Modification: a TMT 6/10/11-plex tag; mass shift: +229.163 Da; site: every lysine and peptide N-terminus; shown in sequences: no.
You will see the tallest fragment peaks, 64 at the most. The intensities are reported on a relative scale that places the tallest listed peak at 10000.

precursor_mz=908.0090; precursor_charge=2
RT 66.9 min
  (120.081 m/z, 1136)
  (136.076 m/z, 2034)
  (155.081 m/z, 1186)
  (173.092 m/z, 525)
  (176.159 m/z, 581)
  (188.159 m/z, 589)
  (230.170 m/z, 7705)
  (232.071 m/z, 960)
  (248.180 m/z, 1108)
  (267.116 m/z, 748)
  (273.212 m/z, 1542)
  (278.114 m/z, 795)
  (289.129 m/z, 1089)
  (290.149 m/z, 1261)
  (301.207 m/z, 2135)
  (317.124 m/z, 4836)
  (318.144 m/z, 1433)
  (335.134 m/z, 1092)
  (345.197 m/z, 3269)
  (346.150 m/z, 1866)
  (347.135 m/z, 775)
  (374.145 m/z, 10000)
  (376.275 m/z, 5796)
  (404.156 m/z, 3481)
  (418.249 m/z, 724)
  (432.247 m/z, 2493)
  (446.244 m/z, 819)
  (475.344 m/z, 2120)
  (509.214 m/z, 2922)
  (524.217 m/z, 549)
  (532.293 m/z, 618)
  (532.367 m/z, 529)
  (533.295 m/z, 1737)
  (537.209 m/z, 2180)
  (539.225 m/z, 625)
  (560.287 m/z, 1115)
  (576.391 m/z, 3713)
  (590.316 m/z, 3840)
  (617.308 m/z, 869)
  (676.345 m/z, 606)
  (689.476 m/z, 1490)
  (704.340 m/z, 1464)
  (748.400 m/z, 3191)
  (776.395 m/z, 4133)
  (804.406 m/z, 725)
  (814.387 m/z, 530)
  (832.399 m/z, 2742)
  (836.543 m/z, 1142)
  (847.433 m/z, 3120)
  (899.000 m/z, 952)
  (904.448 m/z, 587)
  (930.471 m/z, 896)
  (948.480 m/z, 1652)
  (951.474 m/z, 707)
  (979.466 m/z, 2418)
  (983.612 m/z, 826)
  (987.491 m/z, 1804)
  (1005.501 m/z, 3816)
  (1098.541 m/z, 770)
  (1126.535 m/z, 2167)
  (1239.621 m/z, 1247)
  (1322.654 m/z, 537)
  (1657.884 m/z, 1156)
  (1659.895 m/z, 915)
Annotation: 230.17 is cleaved tag, 376.28 is y1, 576.39 is y3, 345.20 is b1, 832.40 is b6, 979.47 is b7, 1126.54 is b8, 475.34 is y2, 689.48 is y4, 704.34 is b5, 1239.62 is b9, 836.54 is y5, 120.08 is imm(F), 560.29 is b3, 899.00 is precursor-H2O^2, 617.31 is b4, 983.61 is y6, 446.24 is b2, 1098.54 is a8, 804.41 is a6, 418.25 is a2, 951.47 is a7, 532.29 is a3, 676.35 is a5, 1322.65 is b10-H2O, 814.39 is b6-H2O
Proposed peptide: DTNGSQFFITVK
P(correct): 99%
PTMs: only the fixed ones
Chemical formula: C77[13C]8H133N17[15N]2O24
Matched intensity: 38%
Cleavages seen: 11 of 11
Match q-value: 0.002
Stretches of unproven order: none

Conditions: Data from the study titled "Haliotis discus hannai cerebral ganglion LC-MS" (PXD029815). The sample material stems from Haliotis discus hannai. Conditions of this sample: run type: fraction series; material: cerebral ganglion; time of day: 00:00 (group D) and 12:00 (group L) mixed in TMT set. Protease: trypsin. Precursors were fragmented using HCD; instrument: LTQ FT.